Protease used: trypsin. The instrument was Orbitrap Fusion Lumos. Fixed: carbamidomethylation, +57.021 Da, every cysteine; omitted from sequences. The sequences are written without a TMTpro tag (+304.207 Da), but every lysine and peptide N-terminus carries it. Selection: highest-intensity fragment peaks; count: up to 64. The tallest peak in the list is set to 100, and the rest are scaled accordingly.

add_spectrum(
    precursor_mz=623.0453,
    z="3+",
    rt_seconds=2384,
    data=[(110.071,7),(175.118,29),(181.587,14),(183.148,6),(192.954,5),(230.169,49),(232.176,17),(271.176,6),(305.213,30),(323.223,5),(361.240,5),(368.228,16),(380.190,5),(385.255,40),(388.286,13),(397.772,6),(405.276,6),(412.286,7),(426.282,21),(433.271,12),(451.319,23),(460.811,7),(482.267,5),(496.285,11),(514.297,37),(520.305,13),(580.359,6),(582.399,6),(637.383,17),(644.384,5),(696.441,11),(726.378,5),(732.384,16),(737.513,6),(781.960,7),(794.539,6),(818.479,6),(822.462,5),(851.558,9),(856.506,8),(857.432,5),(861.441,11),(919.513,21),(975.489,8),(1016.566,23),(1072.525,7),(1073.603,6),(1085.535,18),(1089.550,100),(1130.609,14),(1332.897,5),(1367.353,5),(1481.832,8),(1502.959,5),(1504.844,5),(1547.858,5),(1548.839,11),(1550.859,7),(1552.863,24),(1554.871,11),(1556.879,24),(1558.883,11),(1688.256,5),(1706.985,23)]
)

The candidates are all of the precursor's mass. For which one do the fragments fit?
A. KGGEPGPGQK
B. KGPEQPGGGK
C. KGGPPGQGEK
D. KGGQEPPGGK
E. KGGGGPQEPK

It's C: KGGPPGQGEK. Matched b and y ions: 9 for A, 6 for B, 13 for C, 9 for D and 9 for E.

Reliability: 99%
Peaks accounted for: intact tag at 305.213, b2++ at 397.772, b3++ at 426.282, y1+ at 451.319, y2+ at 580.359, y3+ at 637.383, b8++ at 644.384, b1+ at 737.513, b2+ at 794.539, y5+ at 822.462, b3+ at 851.558, y6+ at 919.513, y7+ at 1016.566, y9+ at 1130.609
Probably co-isolated: QSPDEPLR (2+, m/z 623.34): y1+ at 175.118, y3+ at 385.255, y4+ at 514.297, b2+ at 520.305, y6+ at 726.378, b4+ at 732.384